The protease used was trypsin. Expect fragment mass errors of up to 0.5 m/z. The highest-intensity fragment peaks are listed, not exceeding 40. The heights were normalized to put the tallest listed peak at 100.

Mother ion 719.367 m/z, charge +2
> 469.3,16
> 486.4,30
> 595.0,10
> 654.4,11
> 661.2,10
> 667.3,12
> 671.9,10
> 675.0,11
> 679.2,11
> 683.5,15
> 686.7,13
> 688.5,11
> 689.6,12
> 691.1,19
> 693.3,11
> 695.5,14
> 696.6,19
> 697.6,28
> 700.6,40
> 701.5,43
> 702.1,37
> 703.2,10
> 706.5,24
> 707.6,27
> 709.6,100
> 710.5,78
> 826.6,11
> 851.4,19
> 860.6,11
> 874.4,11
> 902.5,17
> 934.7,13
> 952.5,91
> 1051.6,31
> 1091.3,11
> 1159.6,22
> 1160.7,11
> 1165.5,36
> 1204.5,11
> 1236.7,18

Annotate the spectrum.
| m/z | ion |
|---|---|
| 851.4 | y7 |
| 952.5 | y8 |
| 1051.6 | y9 |
| 1165.5 | y10 |
| 1236.7 | y11 |
| 486.4 | b5 |
| 1204.5 | b11 |
| 469.3 | b5-NH3 |

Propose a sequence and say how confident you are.
NSANVTDFEILSK, 99%

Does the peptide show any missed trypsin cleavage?
No.

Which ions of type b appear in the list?
b5 and b11.